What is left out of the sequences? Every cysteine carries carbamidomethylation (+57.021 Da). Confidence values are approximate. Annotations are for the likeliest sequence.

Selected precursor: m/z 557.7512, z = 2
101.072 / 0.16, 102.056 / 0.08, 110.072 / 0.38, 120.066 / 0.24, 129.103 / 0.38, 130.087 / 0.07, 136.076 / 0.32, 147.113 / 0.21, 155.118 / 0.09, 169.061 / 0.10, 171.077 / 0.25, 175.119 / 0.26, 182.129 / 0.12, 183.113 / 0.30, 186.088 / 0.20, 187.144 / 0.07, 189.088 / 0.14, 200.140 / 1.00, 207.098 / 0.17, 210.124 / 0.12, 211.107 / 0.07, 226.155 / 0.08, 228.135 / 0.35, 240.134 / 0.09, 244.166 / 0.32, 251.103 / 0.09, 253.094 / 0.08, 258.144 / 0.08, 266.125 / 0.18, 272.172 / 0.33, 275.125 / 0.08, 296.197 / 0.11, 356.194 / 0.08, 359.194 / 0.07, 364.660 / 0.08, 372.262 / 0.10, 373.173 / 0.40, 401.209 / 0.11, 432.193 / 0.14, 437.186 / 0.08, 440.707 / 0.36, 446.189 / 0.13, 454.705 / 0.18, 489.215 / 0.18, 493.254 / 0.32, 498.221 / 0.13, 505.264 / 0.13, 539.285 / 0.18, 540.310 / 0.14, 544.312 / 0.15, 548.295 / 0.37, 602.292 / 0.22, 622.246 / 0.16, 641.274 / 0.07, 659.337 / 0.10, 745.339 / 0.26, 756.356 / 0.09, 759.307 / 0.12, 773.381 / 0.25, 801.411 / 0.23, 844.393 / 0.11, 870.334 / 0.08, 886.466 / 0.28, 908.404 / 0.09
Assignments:
120.066: y1 +T
207.098: y2 +S
622.246: y5 +HDY
759.307: y6 +H
228.135: b2 +NL
356.194: b3 +Q
493.254: b4 +H
745.339: b6 +HD
373.173: b6 2+
908.404: b7 +Y
454.705: b7 2+
498.221: b8 2+ +S
102.056: y1-H2O
189.088: y2-H2O
870.334: y7-NH3
210.124: b2-H2O
211.107: b2-NH3
364.660: b6-NH3 2+
446.189: b7-NH3 2+
489.215: b8-H2O 2+
200.140: a2
251.103: internal YS
253.094: internal HD
266.125: internal QH
275.125: internal HH
101.072: imm Q
110.072: imm H
136.076: imm Y
Putative peptide: NLQHHDYST
Match probability: 99%
Mods: none; Theoretical neutral mass: 1113.4839 Da; Explained intensity: 48%; Backbone bonds with an ion: 6 of 8; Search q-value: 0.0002; Order not shown by the fragments: N1-L2, H5-D6

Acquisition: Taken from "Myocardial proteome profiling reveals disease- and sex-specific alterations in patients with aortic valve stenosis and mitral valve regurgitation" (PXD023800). Sample from Homo sapiens. Sample details: run type: pooled QC; method: Q Exactive HF-X, label-free data-dependent acquisition, unfractionated. Proteins were subjected to digestion with trypsin. Fragmentation method: HCD.